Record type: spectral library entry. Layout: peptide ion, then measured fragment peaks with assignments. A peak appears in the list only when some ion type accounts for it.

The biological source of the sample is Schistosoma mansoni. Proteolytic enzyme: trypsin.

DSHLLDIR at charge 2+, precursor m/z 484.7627
86.10[215] "imm. L/I"
88.04[20] "a1"
110.07[352] "imm. H"
112.09[14] "imm. R-NH3"
158.09[29] "y1-NH3"
175.07[24] "a2"
175.12[154] "y1"
201.12[52] "internal-LD-CO"
223.16[45] "internal-HL-CO"
225.10[59] "internal-SH"
229.12[12] "internal-LD"
251.15[75] "internal-HL"
271.18[42] "y2-NH3"
288.20[1000] "y2"
322.11[133] "b3-H2O"
338.18[26] "internal-SHL"
340.13[247] "b3"
342.20[22] "internal-LLD"
403.23[27] "y3"
425.21[24] "a4"
435.20[11] "b4-H2O"
453.21[87] "b4"
479.26[72] "internal-HLLD"
516.31[184] "y4"
538.30[24] "a5"
566.29[56] "b5"
629.40[382] "y5"
663.31[11] "b6-H2O"
681.32[81] "b6"
766.46[43] "y6"
Match confidence: almost certain

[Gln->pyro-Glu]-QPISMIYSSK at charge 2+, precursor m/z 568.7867
84.05[76] "a1"
84.08[147] "imm. K-NH3"
86.10[1000] "imm. L/I"
104.05[48] "imm. M"
129.10[164] "y1-H2O"
130.09[34] "y1-NH3"
136.08[92] "imm. Y"
147.11[91] "y1"
173.13[86] "internal-IS-CO"
181.10[138] "a2"
183.11[61] "internal-IS-H2O"
191.09[21] "internal-SM-CO"
201.12[85] "internal-IS"
209.09[163] "b2"
219.08[53] "internal-SM"
234.15[97] "y2"
245.13[17] "internal-MI"
249.16[22] "internal-IY-CO"
251.10[25] "internal-YS"
277.16[27] "internal-IY"
294.18[62] "a3"
303.17[13] "y3-H2O"
314.15[12] "internal-ISM-H2O"
321.18[192] "y3"
332.16[55] "internal-ISM"
391.20[254] "b4-H2O"
409.21[80] "b4"
466.23[22] "y4-H2O"
484.24[271] "y4"
495.23[14] "internal-SMIY"
522.24[59] "b5-H2O"
597.32[212] "y5"
710.36[12] "y6-H2O"
728.37[114] "y6"
815.40[312] "y7"
928.48[44] "y8"
Match confidence: almost certain

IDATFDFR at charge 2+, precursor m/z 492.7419
74.06[31] "imm. T"
86.10[1000] "imm. L/I"
112.09[28] "imm. R-NH3"
120.08[425] "imm. F"
175.12[165] "y1"
201.12[119] "a2"
229.12[57] "b2"
322.19[151] "y2"
756.37[39] "y6"
871.39[20] "y7"
Match confidence: almost certain